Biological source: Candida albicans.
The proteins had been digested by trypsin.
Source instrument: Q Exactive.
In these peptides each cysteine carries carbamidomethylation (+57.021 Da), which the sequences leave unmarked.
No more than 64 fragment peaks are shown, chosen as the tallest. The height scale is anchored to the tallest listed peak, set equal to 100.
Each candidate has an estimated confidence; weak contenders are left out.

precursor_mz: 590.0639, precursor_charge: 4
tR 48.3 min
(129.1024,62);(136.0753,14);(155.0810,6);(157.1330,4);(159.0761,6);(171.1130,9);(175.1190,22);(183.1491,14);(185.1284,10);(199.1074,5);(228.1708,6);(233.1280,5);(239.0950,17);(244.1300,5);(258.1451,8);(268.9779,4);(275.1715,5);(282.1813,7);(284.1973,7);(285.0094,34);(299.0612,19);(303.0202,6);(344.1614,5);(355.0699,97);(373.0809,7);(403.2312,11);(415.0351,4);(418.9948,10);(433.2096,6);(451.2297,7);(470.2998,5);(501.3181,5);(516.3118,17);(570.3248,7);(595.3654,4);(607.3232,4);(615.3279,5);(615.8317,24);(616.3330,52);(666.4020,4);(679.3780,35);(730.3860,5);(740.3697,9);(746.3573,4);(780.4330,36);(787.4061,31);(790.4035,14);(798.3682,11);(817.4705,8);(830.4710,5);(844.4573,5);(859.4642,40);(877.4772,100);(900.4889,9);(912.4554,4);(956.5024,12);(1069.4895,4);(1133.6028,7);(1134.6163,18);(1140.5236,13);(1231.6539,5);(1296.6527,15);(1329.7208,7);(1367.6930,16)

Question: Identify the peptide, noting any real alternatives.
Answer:
1. VKGPSTPKAEDGEALPTYLLDR 99%

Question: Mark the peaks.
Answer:
- 136.0753: imm(Y)
- 175.1190: y1
- 228.1708: b2
- 282.1813: internal ALP
- 403.2312: y3
- 516.3118: y4
- 570.3248: b6
- 615.3279: y11-H2O++
- 615.8317: y11-NH3++
- 679.3780: y5
- 780.4330: y6
- 859.4642: y7-H2O
- 877.4772: y7
- 912.4554: b18-H2O++
- 1296.6527: b13
- 1367.6930: b14

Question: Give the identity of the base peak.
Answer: m/z 877.4772 corresponds to y7, i.e. the last 7 residues (PTYLLDR), charge 1+.